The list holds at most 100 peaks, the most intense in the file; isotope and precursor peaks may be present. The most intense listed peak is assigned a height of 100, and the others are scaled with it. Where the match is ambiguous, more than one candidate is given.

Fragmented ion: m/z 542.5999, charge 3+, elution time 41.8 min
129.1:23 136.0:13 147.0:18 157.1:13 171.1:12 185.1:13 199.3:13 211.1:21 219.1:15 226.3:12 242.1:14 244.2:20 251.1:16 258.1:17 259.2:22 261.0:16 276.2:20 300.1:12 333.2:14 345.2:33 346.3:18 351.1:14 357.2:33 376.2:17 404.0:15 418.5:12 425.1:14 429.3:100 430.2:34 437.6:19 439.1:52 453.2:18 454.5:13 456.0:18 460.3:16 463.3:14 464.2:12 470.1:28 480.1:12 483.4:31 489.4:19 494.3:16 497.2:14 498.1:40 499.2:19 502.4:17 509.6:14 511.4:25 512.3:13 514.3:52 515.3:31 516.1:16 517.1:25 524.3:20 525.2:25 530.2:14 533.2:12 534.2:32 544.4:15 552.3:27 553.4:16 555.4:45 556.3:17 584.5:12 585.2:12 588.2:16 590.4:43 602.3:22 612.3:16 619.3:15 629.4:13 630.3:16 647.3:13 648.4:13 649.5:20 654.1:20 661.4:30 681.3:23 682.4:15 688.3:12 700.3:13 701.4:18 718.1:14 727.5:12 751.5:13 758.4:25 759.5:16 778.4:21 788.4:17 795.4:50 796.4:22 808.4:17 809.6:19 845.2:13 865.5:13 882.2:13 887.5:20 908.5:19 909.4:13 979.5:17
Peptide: SNGQM[Oxidation]LAINEIYEK
Certainty: 99%
Monoisotopic mass: 1624.7767 Da
Precursor error: +0.7 ppm
Explained intensity: 21%
Backbone bonds with an ion: 8 of 13
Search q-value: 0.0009
Marked peaks:
276.2	y2
439.1	y3
552.3	y4
681.3	y5
795.4	y6
908.5	y7
979.5	y8
534.2	b5
647.3	b6
129.1	y1-H2O
258.1	y2-H2O
778.4	y6-NH3
242.1	b3-NH3
517.1	b5-NH3
259.2	b3 or y2-NH3
136.0	imm(Y)
796.4	y6 M+1
909.4	y7 M+1

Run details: The sample derives from Arabidopsis thaliana. Sample details: treatment: CLE45 peptide; material: roots; dose: 20 nM; time: 3 h treatment; extract: anti-GFP immunoprecipitate, gel lane 15-250 kDa. Proteins were subjected to digestion with trypsin. The instrument was Orbitrap Fusion. MS2 resolution: low (0.5 m/z tolerance).